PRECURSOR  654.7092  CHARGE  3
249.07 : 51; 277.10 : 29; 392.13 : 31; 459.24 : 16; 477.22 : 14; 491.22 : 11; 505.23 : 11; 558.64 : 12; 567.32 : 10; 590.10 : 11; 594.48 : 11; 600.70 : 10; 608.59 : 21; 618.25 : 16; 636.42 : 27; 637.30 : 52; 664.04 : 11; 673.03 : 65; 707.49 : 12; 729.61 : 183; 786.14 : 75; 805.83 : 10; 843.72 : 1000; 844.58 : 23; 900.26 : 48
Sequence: YIDIIEVGTILLASEGKK [0.90]
Bonds covered: 5 of 17
Neutral mass: 1961.106 Da
Stretches of unproven order: Y1-I2, V7-K18
Labelled peaks: y12(2+) at 608.59; y13(2+) at 673.03; y14(2+) at 729.61; y15(2+) at 786.14; y16(2+) at 843.72; b2 at 277.10; b3 at 392.13; a2 at 249.07

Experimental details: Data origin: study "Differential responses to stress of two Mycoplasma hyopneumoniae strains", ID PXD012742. Species in the dataset: Mesomycoplasma hyopneumoniae J and Mesomycoplasma hyopneumoniae 7448. The study compares proteome responses to heat and oxidative stress between a pathogenic (7448) and a non-pathogenic (J) strain of Mycoplasma hyopneumoniae. Cultures of each strain were grown under control or stress conditions, with biological replicates each analysed twice by LC-MS/MS. The proteins had been digested by trypsin. Instrument: LTQ Orbitrap Elite, CID. Fragment tolerance: 0.5 m/z.